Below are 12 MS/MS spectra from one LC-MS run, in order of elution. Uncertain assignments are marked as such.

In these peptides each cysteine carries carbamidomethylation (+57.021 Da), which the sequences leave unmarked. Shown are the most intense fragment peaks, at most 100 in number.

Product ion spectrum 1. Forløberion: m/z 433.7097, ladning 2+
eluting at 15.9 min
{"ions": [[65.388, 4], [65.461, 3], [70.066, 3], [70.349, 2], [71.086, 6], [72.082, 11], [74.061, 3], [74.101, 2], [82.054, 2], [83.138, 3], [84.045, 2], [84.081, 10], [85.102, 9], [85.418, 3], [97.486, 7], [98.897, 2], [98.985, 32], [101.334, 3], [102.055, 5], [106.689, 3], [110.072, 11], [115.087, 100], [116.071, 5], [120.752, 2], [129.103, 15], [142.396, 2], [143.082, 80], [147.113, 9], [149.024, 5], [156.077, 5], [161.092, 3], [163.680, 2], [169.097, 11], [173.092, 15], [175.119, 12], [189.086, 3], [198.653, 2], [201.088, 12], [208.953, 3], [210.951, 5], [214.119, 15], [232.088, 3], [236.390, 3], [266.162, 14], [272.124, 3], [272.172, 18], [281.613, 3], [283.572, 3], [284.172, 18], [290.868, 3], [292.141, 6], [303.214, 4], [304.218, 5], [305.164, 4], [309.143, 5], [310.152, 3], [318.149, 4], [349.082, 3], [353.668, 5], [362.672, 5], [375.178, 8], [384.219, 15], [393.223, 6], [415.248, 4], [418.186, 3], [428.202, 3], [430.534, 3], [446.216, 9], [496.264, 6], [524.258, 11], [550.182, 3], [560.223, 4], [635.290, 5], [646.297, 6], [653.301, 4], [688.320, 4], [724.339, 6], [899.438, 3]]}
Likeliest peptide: AAAEMM[+15.9949]VK - favoured; else AAAEM[+15.9949]MVK - outside chance
Localization is not certain.
Annotated peaks for the first candidate:
147.113  y1
524.258  y4
653.301  y5
724.339  y6
362.672  y6++
143.082  b2
214.119  b3
129.103  y1-H2O
635.290  y5-H2O
318.149  y5-H2O++
353.668  y6-H2O++
115.087  a2
173.092  internal AE-CO
201.088  internal AE
272.124  internal AAE
72.082  immonium V
84.045  immonium E-H2O
84.081  immonium K-NH3
102.055  immonium E

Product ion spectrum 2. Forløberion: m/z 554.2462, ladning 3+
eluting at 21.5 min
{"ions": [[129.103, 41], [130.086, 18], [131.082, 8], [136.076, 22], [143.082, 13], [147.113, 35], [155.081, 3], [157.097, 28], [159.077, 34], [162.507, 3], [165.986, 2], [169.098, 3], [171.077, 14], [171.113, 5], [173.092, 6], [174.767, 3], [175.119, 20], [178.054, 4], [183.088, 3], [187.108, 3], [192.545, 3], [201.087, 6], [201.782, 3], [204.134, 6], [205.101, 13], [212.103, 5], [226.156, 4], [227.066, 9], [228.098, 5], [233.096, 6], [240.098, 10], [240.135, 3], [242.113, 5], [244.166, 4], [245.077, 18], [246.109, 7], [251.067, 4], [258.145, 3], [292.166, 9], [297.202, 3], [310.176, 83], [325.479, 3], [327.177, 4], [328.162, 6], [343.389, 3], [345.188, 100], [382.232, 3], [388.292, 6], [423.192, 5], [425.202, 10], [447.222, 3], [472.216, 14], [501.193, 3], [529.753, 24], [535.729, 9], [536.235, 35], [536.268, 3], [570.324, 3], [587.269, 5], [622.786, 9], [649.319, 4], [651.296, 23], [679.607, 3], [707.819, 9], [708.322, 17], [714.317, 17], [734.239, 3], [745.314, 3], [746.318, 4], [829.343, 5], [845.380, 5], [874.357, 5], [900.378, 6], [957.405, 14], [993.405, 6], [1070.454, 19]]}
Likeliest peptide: unassigned

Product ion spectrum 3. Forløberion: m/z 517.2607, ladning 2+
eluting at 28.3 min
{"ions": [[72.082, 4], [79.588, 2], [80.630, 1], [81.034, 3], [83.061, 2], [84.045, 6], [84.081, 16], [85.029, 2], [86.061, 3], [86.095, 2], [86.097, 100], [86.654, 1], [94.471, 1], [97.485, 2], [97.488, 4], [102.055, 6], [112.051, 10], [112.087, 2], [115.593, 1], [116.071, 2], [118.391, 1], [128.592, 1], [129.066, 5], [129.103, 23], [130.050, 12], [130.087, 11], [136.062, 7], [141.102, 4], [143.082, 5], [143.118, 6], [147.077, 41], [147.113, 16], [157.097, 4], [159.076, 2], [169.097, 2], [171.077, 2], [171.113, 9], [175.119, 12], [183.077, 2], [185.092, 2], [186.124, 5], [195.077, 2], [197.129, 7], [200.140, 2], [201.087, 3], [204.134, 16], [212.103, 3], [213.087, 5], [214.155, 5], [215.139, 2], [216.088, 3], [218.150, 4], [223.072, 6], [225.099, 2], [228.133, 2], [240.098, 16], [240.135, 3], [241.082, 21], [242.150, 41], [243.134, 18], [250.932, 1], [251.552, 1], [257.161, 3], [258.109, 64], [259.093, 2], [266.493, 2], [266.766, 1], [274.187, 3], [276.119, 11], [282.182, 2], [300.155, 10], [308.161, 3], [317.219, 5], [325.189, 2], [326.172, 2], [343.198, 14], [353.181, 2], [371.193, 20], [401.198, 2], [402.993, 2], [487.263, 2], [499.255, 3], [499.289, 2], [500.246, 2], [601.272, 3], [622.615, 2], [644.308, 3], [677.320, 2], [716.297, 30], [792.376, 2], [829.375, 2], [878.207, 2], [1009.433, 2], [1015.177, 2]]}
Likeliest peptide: not identified

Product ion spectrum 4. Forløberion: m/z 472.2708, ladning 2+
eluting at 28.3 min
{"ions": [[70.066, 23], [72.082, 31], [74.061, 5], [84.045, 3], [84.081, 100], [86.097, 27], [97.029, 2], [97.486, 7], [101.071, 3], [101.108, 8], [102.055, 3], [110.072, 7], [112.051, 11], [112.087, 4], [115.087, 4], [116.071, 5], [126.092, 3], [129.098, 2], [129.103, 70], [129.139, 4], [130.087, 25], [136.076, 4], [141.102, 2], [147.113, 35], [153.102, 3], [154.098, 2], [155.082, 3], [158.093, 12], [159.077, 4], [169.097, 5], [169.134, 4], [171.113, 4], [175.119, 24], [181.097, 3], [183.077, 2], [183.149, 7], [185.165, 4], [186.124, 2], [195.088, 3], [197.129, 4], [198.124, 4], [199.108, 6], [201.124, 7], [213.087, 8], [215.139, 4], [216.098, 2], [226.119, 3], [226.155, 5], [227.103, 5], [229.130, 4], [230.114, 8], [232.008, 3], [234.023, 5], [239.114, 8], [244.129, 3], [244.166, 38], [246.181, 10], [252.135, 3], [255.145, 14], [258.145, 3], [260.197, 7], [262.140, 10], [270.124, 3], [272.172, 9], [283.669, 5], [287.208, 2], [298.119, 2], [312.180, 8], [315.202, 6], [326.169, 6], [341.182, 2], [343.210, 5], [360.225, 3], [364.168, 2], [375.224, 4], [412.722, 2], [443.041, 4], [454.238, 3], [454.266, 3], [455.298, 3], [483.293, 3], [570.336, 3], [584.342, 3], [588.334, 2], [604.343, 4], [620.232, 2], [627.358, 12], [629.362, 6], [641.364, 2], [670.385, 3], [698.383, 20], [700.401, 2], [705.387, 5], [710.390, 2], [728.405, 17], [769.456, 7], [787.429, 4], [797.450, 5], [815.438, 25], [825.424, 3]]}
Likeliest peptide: not identified

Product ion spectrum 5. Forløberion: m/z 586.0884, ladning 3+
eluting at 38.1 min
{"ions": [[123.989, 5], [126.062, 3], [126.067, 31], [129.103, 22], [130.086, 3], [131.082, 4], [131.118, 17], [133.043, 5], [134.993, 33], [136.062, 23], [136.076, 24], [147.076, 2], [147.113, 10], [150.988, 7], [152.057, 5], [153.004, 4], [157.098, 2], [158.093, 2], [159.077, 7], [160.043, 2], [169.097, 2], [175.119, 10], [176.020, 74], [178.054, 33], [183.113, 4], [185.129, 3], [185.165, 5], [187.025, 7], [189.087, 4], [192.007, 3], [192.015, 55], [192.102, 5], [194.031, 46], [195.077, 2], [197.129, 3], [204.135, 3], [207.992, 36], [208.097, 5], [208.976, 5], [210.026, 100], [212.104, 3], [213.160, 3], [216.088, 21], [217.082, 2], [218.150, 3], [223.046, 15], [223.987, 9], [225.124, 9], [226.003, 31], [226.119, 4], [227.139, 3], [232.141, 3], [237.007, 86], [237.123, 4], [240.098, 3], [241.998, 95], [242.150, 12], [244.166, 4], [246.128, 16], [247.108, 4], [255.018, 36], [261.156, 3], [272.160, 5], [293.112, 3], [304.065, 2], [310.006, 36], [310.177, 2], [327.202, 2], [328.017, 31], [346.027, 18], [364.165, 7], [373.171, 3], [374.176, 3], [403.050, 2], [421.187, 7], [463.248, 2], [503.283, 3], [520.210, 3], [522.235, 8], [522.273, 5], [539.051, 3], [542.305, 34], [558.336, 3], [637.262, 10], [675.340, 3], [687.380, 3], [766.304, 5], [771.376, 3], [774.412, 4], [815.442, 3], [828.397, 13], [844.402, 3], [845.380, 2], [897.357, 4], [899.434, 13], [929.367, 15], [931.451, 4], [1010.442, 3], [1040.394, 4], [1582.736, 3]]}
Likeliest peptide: unassigned

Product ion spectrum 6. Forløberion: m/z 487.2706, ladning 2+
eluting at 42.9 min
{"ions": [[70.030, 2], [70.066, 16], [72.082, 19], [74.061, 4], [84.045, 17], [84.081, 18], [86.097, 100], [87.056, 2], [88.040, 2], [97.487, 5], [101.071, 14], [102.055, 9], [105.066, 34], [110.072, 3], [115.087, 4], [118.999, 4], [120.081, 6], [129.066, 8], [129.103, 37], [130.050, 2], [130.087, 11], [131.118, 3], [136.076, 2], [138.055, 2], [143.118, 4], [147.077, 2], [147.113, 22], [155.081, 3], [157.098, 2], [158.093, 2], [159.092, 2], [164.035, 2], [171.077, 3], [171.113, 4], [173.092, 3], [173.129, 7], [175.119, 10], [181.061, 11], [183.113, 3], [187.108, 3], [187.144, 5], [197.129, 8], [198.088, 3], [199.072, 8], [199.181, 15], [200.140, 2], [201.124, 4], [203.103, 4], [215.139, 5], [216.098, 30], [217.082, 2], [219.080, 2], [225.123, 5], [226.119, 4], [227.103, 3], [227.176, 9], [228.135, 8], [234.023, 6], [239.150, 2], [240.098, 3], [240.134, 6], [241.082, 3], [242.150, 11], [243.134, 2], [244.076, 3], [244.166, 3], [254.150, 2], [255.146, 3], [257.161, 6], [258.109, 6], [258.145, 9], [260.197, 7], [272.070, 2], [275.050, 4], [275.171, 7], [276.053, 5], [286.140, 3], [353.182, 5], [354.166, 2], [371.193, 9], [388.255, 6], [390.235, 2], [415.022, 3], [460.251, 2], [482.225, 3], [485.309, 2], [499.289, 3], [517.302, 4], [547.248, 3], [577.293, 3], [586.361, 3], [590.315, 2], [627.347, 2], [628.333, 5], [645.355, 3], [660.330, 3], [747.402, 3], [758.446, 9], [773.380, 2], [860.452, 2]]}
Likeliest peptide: SQIQEIGAK - probable
PTMs: none
Mass error: +2.7 ppm
Annotated peaks:
147.113  y1
275.171  y3
388.255  y4
517.302  y5
645.355  y6
758.446  y7
216.098  b2
129.103  y1-H2O
130.087  y1-NH3
200.140  y2-H2O
201.124  y2-NH3
257.161  y3-H2O
258.145  y3-NH3
499.289  y5-H2O
627.347  y6-H2O
628.333  y6-NH3
198.088  b2-H2O
199.072  b2-NH3
242.150  internal IGA
353.182  internal IQE-H2O
371.193  internal IQE
84.045  immonium E-H2O
84.081  immonium K-NH3
86.097  immonium L/I
101.071  immonium Q
102.055  immonium E

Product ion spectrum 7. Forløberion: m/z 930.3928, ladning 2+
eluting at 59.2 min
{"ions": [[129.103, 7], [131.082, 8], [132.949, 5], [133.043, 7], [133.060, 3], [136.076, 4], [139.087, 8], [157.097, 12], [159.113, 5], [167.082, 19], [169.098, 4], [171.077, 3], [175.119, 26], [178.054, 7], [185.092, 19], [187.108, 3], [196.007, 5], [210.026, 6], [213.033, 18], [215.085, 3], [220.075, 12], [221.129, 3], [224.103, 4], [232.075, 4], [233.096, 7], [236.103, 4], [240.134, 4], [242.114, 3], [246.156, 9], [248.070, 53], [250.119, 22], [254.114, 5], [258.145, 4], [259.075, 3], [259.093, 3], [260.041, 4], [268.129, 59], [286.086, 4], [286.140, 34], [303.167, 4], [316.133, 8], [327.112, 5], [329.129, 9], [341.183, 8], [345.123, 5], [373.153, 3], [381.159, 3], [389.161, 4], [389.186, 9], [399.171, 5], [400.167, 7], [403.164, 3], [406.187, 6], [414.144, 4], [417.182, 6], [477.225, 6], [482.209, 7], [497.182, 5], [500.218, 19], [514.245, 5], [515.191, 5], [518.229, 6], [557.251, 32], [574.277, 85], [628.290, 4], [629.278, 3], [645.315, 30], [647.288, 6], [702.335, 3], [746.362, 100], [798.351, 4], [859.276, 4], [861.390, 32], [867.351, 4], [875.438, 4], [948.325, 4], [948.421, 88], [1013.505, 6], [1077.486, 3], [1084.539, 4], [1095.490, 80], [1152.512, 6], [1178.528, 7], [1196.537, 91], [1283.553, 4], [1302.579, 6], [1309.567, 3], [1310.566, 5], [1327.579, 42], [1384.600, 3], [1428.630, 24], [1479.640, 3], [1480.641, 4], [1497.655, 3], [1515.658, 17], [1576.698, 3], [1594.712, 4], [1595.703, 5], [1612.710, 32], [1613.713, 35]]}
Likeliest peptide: unknown

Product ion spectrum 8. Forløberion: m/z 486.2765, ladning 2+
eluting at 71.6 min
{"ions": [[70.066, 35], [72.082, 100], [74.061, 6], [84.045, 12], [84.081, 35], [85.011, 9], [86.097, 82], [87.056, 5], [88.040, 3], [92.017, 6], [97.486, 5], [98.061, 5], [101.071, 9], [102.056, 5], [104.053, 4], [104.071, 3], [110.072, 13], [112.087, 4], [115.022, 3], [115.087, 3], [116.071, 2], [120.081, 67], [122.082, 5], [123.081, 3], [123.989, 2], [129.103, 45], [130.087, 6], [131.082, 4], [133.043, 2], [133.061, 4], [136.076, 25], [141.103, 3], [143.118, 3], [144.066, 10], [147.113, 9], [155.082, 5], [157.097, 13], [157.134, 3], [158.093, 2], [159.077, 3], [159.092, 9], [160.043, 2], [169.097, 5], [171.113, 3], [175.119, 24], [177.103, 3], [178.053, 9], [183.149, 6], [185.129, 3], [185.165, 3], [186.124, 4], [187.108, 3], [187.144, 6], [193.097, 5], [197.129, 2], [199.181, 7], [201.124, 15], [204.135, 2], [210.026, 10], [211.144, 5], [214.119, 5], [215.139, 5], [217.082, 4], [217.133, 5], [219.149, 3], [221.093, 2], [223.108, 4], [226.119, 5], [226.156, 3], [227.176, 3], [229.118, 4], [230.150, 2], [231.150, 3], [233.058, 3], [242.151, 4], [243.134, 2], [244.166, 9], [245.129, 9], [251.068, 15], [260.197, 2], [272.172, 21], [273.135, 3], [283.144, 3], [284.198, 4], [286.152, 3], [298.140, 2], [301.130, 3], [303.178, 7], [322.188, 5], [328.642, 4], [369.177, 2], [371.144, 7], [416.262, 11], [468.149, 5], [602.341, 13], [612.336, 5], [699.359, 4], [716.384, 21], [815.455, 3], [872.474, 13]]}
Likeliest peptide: VGVNWLQR - secure
PTMs: none
Mass error: +3.7 ppm
Annotated peaks:
175.119  y1
303.178  y2
416.262  y3
602.341  y4
716.384  y5
815.455  y6
872.474  y7
157.097  b2
158.093  y1-NH3
286.152  y2-NH3
699.359  y5-NH3
129.103  a2
72.082  immonium V
84.045  immonium Q-NH3
86.097  immonium L/I
87.056  immonium N
101.071  immonium Q
112.087  immonium R-NH3
159.092  immonium W

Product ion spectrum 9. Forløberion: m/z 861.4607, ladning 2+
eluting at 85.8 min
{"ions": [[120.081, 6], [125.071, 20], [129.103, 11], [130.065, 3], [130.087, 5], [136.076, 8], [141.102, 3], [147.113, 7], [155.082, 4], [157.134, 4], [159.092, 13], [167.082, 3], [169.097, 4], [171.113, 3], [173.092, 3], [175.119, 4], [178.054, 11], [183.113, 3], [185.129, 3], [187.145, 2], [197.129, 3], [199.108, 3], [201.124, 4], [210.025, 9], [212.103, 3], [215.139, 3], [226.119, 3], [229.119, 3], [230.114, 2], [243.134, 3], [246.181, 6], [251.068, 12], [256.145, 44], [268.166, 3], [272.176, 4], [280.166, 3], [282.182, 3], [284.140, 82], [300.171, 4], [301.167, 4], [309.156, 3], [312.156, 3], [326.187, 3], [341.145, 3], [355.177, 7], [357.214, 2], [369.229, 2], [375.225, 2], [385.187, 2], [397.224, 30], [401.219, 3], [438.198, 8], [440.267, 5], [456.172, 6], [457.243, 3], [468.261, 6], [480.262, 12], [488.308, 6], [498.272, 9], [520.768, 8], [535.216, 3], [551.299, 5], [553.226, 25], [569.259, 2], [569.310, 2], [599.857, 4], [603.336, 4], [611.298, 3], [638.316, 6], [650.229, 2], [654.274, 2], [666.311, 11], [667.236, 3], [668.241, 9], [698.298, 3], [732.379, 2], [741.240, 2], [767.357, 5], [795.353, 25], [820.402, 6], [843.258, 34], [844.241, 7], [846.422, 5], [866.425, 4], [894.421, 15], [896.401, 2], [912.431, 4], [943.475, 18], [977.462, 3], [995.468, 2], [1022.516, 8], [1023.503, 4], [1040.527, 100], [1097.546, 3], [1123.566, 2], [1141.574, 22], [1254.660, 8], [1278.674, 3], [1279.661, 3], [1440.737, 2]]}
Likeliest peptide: none found

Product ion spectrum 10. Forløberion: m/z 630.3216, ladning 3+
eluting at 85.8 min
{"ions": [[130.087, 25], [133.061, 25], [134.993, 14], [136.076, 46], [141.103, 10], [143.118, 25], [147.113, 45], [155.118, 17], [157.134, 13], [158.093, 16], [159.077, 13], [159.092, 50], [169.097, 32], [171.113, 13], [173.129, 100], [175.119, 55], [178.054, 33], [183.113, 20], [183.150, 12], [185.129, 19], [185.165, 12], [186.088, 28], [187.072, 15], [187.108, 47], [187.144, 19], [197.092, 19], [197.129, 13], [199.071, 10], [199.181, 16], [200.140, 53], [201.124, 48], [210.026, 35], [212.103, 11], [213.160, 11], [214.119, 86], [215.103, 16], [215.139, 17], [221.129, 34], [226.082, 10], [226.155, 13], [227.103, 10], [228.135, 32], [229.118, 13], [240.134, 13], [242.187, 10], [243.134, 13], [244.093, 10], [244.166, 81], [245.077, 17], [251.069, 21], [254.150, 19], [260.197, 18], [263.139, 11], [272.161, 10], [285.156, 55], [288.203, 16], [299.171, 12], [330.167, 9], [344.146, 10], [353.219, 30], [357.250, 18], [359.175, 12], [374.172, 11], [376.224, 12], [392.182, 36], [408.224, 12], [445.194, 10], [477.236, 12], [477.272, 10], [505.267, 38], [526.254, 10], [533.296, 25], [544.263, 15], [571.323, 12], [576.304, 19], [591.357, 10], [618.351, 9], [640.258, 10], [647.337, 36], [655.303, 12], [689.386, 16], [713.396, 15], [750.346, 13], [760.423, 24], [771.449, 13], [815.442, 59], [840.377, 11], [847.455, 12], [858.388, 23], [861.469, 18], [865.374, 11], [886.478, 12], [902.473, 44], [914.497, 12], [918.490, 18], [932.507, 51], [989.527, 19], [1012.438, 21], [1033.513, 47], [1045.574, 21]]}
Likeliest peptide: not identified

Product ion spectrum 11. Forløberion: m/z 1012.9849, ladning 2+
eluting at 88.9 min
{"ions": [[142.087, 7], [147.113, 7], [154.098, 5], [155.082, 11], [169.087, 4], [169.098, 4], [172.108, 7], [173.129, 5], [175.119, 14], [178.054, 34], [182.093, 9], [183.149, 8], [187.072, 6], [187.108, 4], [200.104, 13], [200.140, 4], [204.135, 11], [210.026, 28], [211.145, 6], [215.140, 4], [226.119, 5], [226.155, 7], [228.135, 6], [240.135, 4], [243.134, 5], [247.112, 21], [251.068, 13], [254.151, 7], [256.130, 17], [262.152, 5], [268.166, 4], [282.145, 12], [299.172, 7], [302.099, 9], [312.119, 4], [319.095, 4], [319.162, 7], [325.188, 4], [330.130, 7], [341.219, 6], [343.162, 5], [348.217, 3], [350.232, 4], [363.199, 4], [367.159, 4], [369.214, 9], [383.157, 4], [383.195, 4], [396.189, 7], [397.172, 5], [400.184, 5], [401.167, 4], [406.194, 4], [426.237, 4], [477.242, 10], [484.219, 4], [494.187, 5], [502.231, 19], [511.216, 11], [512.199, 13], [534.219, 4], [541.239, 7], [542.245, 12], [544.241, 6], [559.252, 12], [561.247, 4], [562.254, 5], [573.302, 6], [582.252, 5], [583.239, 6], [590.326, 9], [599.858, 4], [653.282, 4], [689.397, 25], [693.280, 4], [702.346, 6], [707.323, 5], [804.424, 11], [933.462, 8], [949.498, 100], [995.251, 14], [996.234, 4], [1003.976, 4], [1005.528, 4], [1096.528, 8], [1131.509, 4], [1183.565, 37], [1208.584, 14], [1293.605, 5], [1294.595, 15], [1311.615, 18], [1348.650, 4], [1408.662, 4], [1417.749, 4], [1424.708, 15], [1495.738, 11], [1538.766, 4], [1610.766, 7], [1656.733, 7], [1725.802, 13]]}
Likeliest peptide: unidentified

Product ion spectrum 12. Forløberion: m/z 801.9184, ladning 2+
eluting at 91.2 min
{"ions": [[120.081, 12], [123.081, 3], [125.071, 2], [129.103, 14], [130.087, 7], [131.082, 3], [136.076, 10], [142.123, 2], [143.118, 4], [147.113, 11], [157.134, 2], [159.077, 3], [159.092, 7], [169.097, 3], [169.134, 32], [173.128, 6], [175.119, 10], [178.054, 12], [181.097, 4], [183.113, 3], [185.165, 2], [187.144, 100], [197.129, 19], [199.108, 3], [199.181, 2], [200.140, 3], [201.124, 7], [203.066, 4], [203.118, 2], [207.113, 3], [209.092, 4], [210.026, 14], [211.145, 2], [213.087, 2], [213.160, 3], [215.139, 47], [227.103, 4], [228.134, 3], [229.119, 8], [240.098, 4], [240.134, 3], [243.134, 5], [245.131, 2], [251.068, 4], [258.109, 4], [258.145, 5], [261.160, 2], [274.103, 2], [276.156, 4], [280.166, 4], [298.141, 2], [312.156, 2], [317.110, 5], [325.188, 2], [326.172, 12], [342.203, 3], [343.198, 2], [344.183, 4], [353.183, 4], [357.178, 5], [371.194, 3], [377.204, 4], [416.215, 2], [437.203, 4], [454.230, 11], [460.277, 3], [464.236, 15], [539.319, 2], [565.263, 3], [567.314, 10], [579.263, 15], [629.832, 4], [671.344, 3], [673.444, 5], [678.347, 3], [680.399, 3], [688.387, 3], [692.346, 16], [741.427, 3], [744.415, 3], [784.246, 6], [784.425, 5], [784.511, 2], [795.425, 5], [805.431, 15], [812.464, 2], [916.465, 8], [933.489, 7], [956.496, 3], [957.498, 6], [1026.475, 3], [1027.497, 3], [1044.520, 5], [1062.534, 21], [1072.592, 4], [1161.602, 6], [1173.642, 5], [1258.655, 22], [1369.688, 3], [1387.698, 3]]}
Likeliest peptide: SDNLTGDVLLDEALK - favoured
Annotated peaks:
147.113  y1
460.277  y4
688.387  y6
1072.592  y10
1173.642  y11
203.066  b2
317.110  b3
129.103  y1-H2O
130.087  y1-NH3

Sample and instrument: Enzymatic digestion was performed using trypsin. These are HCD spectra acquired on Q Exactive.